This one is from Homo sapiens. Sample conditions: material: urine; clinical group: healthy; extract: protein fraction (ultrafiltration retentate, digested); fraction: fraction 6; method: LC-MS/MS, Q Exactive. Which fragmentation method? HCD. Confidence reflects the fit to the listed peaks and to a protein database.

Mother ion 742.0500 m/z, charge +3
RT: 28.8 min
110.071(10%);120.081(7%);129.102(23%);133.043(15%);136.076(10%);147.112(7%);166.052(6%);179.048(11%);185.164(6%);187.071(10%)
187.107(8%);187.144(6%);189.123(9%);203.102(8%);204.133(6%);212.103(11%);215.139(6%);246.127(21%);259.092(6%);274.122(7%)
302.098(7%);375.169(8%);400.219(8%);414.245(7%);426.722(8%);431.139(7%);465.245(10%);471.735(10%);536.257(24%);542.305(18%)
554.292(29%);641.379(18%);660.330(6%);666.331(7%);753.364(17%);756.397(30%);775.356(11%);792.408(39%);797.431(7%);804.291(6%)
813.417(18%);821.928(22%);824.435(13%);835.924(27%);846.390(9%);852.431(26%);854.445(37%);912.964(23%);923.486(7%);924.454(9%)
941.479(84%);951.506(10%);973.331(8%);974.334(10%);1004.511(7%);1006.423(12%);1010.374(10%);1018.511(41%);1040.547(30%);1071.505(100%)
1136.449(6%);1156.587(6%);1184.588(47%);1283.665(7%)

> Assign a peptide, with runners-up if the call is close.
RGSIQVDGEELVSGRSPGPNVA
Estimated confidence: near certain, 99%

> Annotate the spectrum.
y2: 189.123
y4: 400.219
y6: 554.292
y8: 797.431
y9: 854.445
y10: 941.479
y11: 1040.547
b4: 414.245
b5: 542.305
b6: 641.379
b7: 756.397
b8: 813.417
b9²⁺: 471.735
b10: 1071.505
b10²⁺: 536.257
b11: 1184.588
b12: 1283.665
b15²⁺: 792.408
b16²⁺: 835.924
b18²⁺: 912.964
b20²⁺: 1018.511
b9-H2O: 924.454
a11: 1156.587
GE internal: 187.071
VS internal: 187.107
PN internal: 212.103
EE internal: 259.092
DGE internal: 302.098
DGEE internal: 431.139
PGPNV internal: 465.245

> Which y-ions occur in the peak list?
y2, y4, y6, y8, y9, y10 and y11.

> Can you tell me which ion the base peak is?
m/z 1071.505, ion b10, the first 10 residues (RGSIQVDGEE), charge 1+.

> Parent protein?
Basement membrane-specific heparan sulfate proteoglycan core protein (HSPG2, P98160), residues 4304 to 4325.